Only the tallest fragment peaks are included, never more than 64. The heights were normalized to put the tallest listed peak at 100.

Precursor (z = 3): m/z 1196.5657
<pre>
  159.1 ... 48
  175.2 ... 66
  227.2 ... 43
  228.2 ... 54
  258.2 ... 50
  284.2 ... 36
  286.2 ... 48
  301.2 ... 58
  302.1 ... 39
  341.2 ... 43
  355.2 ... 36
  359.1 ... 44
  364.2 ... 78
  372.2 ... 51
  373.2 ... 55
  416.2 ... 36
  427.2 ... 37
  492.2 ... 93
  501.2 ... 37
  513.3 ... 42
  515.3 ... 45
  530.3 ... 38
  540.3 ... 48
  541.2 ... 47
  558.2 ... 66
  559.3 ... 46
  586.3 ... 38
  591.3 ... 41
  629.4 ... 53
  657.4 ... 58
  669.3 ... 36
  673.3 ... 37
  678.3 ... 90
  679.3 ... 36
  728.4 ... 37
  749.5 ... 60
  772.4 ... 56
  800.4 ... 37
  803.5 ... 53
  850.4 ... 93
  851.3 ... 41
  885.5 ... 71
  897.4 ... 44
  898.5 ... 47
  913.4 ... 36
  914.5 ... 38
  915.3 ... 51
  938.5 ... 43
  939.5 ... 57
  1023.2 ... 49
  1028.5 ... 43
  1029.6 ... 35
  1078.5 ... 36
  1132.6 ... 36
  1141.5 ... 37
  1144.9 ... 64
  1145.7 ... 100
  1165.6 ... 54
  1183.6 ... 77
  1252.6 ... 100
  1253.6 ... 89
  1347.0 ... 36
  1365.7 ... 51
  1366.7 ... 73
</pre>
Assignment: AAGGDWVAAVEGTDPEHPLQTEFGVDFVNFQGAR (prob. 90%)
Elemental formula: C160H231N43O52 | Monoisotopic mass: 3586.6753 Da | From protein: Putative S-adenosyl-L-methionine-dependent methyltransferase MSMEG_0614/MSMEI_0598 (MSMEG_0614, A0QQ37) | Position in protein: 47-80 | Protein's organism: Mycolicibacterium smegmatis | Neutral mass: 3586.675 Da | Order not fixed by the main ion series: A1-D5, A9-V10, E11-G12, T13-D14, P15-D26, F27-A33
Interpreted peaks:
y1	175.2
y8	938.5
y20++	1144.9
y22++	1252.6
b5	372.2
b6	558.2
b7	657.4
b8	728.4
b10	898.5
y2-H2O	228.2
immonium W	159.1

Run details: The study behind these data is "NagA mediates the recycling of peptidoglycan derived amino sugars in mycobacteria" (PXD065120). The sample is from Mycolicibacterium smegmatis. Proteins were subjected to digestion with trypsin. Instrument of acquisition: Orbitrap Fusion. Fragment m/z values are accurate only to about 0.5.